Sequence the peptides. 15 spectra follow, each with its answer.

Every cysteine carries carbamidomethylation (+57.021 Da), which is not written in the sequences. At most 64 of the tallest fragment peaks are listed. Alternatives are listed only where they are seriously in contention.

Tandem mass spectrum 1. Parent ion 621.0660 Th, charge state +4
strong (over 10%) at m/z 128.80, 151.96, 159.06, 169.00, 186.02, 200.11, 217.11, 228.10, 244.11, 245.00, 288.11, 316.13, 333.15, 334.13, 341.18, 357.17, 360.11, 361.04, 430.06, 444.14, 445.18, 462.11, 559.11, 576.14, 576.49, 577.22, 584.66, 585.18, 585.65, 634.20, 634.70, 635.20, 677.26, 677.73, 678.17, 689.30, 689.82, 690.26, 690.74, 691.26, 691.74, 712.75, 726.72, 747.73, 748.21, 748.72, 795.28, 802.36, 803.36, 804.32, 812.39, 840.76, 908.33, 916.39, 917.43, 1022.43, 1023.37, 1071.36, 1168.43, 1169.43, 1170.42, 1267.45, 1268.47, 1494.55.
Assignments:
imm. W	159.06
b(2)-NH3	169.00
b(2)	186.02
y(2)-NH3	316.13
y(2)	333.15
b(4)	430.06
y(3)-H2O	444.14
y(3)	462.11
y(4)-NH3	559.11
y(4)	576.14
b(10)(2+)	584.66
b(12)(2+)	677.73
y(5)	689.30
b(13)(2+)	726.72
y(6)	802.36
b(15)(2+)	840.76
y(7)	916.39
y(7) 13C	917.43
b(20)(2+)	1168.43
Candidates, best first:
  GQPFDIKDHEGEVINIINEWK - 99%
Calculated mass: 2480.2336 Da
Matched intensity: 38%
Organism: Trichodesmium erythraeum
Residues the ladder does not order: G1-Q2, P3-F4, D5-E10, G11-E12

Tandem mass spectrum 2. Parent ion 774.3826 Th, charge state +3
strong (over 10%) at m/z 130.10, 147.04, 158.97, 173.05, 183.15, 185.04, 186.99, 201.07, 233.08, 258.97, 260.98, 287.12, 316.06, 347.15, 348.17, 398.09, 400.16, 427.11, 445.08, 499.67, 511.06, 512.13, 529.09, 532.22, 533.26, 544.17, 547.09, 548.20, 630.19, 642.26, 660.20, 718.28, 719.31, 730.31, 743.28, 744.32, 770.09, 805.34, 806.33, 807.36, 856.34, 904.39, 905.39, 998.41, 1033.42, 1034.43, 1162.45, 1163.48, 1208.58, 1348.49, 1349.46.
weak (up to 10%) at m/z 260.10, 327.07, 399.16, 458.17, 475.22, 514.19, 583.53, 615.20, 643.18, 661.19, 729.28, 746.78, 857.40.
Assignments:
y(1)	147.04
imm. W	158.97
a(2)	233.08
y(2)	260.10
b(2)	260.98
y(3)	347.15
y(4)-NH3 or b(4)-H2O	458.17
y(4)	475.22
y(5)-H2O	514.19
b(5)-H2O	529.09
y(5)	532.22
y(5) 13C	533.26
b(5)	547.09
b(5) 13C	548.20
b(6)-H2O	642.26
b(6)	660.20
y(6)	718.28
y(7)	805.34
y(7) 13C	806.33
b(8)-H2O	856.34
b(8)-H2O 13C	857.40
y(8)	904.39
y(8) 13C	905.39
y(9)	1033.42
y(10)	1162.45
y(12)	1348.49
y(12) 13C	1349.46
Candidates, best first:
  MESQALLTVGEEEVSWGQSLK - 99%
Calculated mass: 2320.1257 Da
Matched intensity: 58%
Organism: Trichodesmium erythraeum
Residues the ladder does not order: M1-E2, S3-A5, L7-V9, G10-E11

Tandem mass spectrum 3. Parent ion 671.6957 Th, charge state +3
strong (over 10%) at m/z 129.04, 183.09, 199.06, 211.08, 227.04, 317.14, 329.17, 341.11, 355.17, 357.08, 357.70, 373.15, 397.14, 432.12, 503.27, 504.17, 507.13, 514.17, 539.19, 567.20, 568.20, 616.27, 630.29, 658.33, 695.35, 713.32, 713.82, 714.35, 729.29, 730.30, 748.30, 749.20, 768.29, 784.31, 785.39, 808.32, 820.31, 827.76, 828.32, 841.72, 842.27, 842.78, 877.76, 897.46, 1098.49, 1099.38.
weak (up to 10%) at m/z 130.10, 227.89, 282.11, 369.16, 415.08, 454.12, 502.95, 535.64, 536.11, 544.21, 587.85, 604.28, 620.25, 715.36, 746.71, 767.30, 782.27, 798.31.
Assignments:
y(1)-H2O	129.04
y(3)	317.14
y(7)(2+)	357.08
a(4)	369.16
b(4)	397.14
y(4)	432.12
y(5)	503.27
b(5)	544.21
y(6)	616.27
y(7)-H2O	695.35
y(7)	713.32
b(7)	748.30
y(8)	784.31
y(8) 13C	785.39
y(9)	897.46
b(11)-H2O	1098.49
Candidates, best first:
  IGPEFM(ox)GPLGTLAPLADGLK - 99%
Calculated mass: 2012.0652 Da
Matched intensity: 39%
Organism: Trichodesmium erythraeum
Residues the ladder does not order: I1-E4, M6-G7, P8-T11, G18-K20

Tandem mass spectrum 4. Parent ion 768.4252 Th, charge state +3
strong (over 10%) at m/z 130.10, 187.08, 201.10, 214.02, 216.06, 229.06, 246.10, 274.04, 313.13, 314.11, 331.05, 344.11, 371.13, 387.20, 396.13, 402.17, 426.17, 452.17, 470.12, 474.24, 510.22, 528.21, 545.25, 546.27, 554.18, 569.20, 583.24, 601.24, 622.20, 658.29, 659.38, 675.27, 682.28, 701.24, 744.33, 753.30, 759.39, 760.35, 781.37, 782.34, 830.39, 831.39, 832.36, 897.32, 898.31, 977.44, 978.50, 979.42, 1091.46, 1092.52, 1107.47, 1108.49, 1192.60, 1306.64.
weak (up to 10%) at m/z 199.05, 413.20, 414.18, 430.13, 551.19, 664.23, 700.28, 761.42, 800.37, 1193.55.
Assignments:
a(2)	201.10
b(2)	229.06
y(3)	387.20
b(5)-H2O	470.12
y(4)	474.24
y(5)-NH3	528.21
y(5)	545.25
y(5) 13C	546.27
b(6)-H2O	569.20
y(6)	658.29
y(6) 13C	659.38
b(13)(2+)	664.23
b(7)-H2O	682.28
b(7)	700.28
y(14)(2+)	753.30
y(7)	759.39
y(7) 13C	760.35
b(8)-H2O	781.37
y(8)	830.39
y(8) 13C	831.39
y(9)	977.44
y(9) 13C	978.50
y(10)	1091.46
y(11)	1192.60
y(11) 13C	1193.55
y(12)	1306.64
Candidates, best first:
  VEGTTVLVPTNTNFATIASVIR - 99%
Calculated mass: 2302.2533 Da
Matched intensity: 46%
Organism: Trichodesmium erythraeum
Residues the ladder does not order: V1-E2, G3-L7, P9-T10, V20-R22

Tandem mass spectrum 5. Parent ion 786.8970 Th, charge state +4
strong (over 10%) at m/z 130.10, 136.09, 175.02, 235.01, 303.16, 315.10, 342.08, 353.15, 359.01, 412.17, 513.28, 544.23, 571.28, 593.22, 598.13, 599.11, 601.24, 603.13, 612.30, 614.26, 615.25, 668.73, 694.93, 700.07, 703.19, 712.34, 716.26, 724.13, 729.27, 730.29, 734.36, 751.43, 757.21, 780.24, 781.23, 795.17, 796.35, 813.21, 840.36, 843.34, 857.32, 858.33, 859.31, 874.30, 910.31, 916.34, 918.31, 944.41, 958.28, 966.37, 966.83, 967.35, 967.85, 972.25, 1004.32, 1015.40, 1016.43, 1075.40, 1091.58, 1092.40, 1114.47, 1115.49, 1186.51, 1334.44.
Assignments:
imm. Y	136.09
y(1)	175.02
a(2)	235.01
y(3)	303.16
y(5)	513.28
y(6)	614.26
y(7)-NH3	712.34
b(6)-H2O	716.26
y(7)	729.27
y(7) 13C	730.29
b(6)	734.36
y(8)-NH3	840.36
y(8)	857.32
y(18)(2+)	918.31
b(8)	944.41
y(19)(2+)	966.37
y(9)	1004.32
b(9)	1015.40
b(9) 13C	1016.43
y(10)	1091.58
y(10) 13C	1092.40
b(10)	1114.47
y(12)	1334.44
Candidates, best first:
  YVIQETPLAVVPPSGGSDGWSFQDTPLGAR - 99%
Calculated mass: 3143.5564 Da
Matched intensity: 43%
Organism: Trichodesmium erythraeum
Residues the ladder does not order: Y1-T6, P7-L8, P13-D18, G19-W20, P26-L27, G28-A29

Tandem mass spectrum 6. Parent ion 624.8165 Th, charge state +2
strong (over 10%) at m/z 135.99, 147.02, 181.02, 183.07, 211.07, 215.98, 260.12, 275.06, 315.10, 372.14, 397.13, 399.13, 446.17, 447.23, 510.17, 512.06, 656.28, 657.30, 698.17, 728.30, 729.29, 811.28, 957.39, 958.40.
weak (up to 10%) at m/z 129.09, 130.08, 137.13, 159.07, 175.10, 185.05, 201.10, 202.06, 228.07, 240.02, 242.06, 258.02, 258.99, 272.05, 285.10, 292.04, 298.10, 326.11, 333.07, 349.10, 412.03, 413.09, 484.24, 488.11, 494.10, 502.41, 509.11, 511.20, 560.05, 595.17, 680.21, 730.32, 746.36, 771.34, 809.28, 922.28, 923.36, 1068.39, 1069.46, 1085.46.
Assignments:
y(1)-H2O	129.09
y(1)	147.02
imm. W	159.07
y(2)-H2O	242.06
y(2)	260.12
b(2)-NH3	275.06
b(2)	292.04
b(3)	349.10
y(3)	446.17
y(3) 13C	447.23
y(5)	656.28
y(5) 13C	657.30
y(6)	771.34
y(8)	957.39
y(8) 13C	958.40
y(9)-NH3	1068.39
y(9)-NH3 13C	1069.46
Candidates, best first:
  YQGEDPIWLK - 99%
Calculated mass: 1247.6186 Da
Matched intensity: 33%
Organism: Trichodesmium erythraeum
Residues the ladder does not order: Y1-Q2, P6-I7

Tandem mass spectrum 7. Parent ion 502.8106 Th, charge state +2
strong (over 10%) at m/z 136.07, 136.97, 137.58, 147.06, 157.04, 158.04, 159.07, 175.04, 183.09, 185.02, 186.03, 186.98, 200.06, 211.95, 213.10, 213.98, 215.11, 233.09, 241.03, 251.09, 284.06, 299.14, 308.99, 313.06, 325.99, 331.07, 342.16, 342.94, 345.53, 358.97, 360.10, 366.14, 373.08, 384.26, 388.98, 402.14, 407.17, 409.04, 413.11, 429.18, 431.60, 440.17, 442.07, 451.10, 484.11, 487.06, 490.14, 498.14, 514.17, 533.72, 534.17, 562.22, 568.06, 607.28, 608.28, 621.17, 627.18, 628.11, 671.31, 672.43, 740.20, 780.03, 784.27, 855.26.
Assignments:
imm. Y	136.07
y(1)	147.06
a(2)	158.04
b(3)	299.14
y(5)	607.28
Candidates, best first:
  NALVIAIYK - 85%
  none of these - 15%
Calculated mass: 1003.6066 Da
Matched intensity: 12%
Organism: Trichodesmium erythraeum
Residues the ladder does not order: N1-L3, I5-Y8

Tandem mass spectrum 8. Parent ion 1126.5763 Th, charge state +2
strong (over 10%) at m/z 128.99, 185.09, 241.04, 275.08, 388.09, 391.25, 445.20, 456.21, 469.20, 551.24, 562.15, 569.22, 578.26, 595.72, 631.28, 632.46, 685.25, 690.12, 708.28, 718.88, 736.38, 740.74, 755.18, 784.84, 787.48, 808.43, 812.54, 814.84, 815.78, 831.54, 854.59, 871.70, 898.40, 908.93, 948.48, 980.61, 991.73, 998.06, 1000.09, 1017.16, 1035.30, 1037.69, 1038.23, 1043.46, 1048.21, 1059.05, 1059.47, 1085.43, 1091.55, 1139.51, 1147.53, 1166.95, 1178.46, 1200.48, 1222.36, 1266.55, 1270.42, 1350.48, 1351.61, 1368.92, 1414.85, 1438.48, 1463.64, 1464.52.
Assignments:
y(1)-H2O	128.99
a(2)	185.09
y(2)	275.08
y(3)	388.09
y(4)	445.20
b(4)	456.21
y(6)	631.28
y(6) 13C	632.46
y(12)	1350.48
y(12) 13C	1351.61
y(13)	1463.64
y(13) 13C	1464.52
Candidates, best first:
  VLKDEGFIGEFEQEGEGIKK - 90%
Calculated mass: 2251.1372 Da
Matched intensity: 23%
Organism: Trichodesmium erythraeum
Residues the ladder does not order: V1-D4, E5-F7, G9-E14, G15-E16

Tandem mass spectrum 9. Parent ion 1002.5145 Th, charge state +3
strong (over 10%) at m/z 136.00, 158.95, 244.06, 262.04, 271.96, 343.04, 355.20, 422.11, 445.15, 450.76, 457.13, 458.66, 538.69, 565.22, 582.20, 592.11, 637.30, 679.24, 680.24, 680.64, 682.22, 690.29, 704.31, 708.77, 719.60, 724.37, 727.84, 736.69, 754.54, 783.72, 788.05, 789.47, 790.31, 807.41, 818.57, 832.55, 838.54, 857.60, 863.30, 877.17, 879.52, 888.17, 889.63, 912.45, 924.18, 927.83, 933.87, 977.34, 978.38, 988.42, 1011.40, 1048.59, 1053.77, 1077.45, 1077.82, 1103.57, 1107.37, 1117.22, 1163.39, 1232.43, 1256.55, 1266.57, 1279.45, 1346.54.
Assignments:
imm. Y	136.00
a(3)	262.04
b(4)-H2O	343.04
y(5)-NH3	565.22
y(5)	582.20
b(6)	637.30
y(6)	679.24
y(6) 13C	680.24
y(13)(2+)	704.31
y(7)-H2O	789.47
y(15)(2+) or y(7)-NH3	790.31
y(7)	807.41
b(23)(3+)	832.55
b(15)(2+)	857.60
y(9)	977.34
y(22)(2+)	1266.57
Candidates, best first:
  SDSALYIRPIYFATDESVGLKPANSYK - 99%
Calculated mass: 3004.5182 Da
Matched intensity: 25%
Organism: Trichodesmium erythraeum
Residues the ladder does not order: S1-L5, I7-T14, E16-V18, G19-L20, N24-K27

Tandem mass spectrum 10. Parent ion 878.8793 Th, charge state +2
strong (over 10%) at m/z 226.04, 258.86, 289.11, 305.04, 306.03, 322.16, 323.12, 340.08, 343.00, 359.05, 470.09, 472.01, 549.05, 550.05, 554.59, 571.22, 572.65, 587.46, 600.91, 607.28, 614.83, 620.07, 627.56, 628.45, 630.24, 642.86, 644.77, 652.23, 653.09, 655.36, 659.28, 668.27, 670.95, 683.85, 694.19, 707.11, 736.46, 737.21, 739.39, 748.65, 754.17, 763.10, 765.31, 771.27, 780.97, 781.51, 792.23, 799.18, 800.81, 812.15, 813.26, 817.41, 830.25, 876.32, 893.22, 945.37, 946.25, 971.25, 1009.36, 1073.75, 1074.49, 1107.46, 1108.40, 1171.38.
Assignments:
y(3)	289.11
b(3)	340.08
y(6)	694.19
y(7)	765.31
y(8)	893.22
y(10)	1171.38
Candidates, best first:
  NPQM(ox)VYDQAEEM(ox)AAK - 90%
Calculated mass: 1755.7444 Da
Matched intensity: 9%
Organism: Trichodesmium erythraeum
Residues the ladder does not order: N1-Q3, M4-V5, Y6-D7, E10-M12, A13-K15

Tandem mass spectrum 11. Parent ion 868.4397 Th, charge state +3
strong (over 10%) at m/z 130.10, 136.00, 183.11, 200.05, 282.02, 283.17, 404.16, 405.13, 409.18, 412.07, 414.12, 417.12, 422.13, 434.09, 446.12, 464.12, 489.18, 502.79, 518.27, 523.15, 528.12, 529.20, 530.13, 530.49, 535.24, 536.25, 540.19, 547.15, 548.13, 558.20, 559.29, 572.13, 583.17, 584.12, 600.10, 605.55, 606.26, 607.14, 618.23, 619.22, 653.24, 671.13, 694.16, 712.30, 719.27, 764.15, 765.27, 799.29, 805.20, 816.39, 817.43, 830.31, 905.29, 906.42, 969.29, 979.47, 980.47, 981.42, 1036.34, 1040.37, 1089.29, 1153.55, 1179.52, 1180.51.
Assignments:
imm. Y	136.00
y(3)-H2O	404.16
y(3)-NH3	405.13
y(7)(2+)	409.18
b(4)-NH3	417.12
y(3)	422.13
b(4)	434.09
b(5)-H2O	529.20
y(4)	535.24
b(5)	547.15
y(5)	606.26
y(5) 13C	607.14
b(6)	694.16
y(6)	719.27
b(7)-H2O	805.20
y(7)	816.39
y(7) 13C	817.43
y(8)	979.47
y(8) 13C	980.47
y(10)	1179.52
y(10) 13C	1180.51
Candidates, best first:
  QTFGLFESGGGDDLSIYPLAIQFK - 90%
Calculated mass: 2602.2955 Da
Matched intensity: 41%
Organism: Trichodesmium erythraeum
Residues the ladder does not order: Q1-G4, E7-L14, S15-I16, Q22-K24

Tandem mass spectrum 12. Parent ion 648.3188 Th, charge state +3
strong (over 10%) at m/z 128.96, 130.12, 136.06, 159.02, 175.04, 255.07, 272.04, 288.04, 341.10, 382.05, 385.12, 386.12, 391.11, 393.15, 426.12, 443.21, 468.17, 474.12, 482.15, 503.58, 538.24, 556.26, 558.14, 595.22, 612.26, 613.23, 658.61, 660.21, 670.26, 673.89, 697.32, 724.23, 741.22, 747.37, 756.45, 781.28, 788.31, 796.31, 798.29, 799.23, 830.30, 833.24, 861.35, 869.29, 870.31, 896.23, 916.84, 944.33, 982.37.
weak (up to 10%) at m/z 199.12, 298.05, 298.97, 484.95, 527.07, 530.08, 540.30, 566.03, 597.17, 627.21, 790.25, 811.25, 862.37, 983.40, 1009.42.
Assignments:
imm. Y	136.06
imm. W	159.02
y(1)	175.04
y(2)-NH3	255.07
y(2)	272.04
b(2)-NH3	298.05
y(3)	386.12
b(3)-NH3 or y(8)-H2O(2+)	426.12
b(3)	443.21
b(4)-H2O or b(9)(2+)	538.24
b(4)	556.26
y(5)-NH3	595.22
y(5)	612.26
y(5) 13C	613.23
b(5)	670.26
b(6)-NH3 or y(6)-NH3	724.23
y(6)	741.22
b(7)-NH3 or y(7)-NH3	781.28
y(7) or b(7)	798.29
y(8)	869.29
y(8) 13C	870.31
y(9)	982.37
y(9) 13C	983.40
Candidates, best first:
  QWQINAGYLAGEPENPR - 99%
Calculated mass: 1941.9333 Da
Matched intensity: 55%
Organism: Trichodesmium erythraeum
Residues the ladder does not order: Q1-Q3, A6-Y8, A10-G11, P13-E14

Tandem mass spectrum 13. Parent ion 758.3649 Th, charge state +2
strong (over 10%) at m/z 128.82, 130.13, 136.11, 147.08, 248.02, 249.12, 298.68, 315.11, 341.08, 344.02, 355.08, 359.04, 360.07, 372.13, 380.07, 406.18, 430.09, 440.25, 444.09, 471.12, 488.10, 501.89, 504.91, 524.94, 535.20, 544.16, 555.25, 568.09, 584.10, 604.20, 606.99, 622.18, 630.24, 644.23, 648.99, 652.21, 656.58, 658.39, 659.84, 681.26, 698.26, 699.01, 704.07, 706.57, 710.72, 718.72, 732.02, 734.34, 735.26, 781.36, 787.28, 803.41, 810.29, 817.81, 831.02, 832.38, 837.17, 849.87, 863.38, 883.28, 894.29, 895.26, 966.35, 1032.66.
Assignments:
imm. Y	136.11
y(1)	147.08
a(2)	249.12
b(4)-H2O	488.10
y(4)	568.09
y(5)	681.26
y(6)	810.29
Candidates, best first:
  LYDNSLELEEYK - 90%
Calculated mass: 1514.7141 Da
Matched intensity: 17%
Organism: Trichodesmium erythraeum
Residues the ladder does not order: L1-L6, E9-Y11

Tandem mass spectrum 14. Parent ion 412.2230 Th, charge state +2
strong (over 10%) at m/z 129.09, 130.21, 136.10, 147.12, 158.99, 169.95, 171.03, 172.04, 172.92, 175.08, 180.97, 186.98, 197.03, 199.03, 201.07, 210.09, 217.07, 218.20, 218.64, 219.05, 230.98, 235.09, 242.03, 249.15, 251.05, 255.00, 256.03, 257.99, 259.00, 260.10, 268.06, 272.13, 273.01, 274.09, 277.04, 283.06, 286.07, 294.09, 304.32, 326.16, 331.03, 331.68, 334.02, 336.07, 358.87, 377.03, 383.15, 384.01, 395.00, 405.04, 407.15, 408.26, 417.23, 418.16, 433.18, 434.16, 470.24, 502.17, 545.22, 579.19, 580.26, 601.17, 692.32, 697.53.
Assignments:
y(1)-H2O	129.09
y(1)	147.12
a(2)	217.07
a(3)	274.09
y(2)	294.09
y(3)	407.15
b(4)	417.23
y(5)	579.19
y(5) 13C	580.26
y(6)	692.32
Candidates, best first:
  MLGDIFK - 95%
Calculated mass: 822.4310 Da
Matched intensity: 22%
Organism: Trichodesmium erythraeum
Residues the ladder does not order: G3-D4

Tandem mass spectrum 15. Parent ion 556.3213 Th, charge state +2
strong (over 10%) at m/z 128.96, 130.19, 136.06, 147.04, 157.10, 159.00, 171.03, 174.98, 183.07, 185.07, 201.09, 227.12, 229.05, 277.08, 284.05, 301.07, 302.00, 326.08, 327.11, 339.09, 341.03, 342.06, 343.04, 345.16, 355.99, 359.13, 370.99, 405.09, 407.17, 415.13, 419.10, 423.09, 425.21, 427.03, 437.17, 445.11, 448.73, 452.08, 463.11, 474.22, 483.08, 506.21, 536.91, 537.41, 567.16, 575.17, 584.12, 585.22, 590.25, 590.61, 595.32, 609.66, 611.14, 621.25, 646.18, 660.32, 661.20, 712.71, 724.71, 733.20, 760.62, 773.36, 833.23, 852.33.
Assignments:
y(1)	147.04
a(2)	183.07
y(2)-NH3	229.05
b(3)	339.09
y(3)	359.13
b(4)	452.08
b(5)-NH3	506.21
y(6)	660.32
y(6) 13C	661.20
y(7)	773.36
Candidates, best first:
  (pyro)-QVQLATELVK - 90%
Calculated mass: 1110.6285 Da
Matched intensity: 25%
Organism: Trichodesmium erythraeum
Residues the ladder does not order: Q1-Q3, A5-E7, L8-V9

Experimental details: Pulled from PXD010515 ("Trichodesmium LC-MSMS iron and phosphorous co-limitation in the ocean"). This one is from Trichodesmium erythraeum IMS101. The sample: strain: IMS101. Enzyme used for proteolysis: trypsin. Spectra from Orbitrap Fusion. Fragment masses are of low resolution, good to about 0.5 m/z.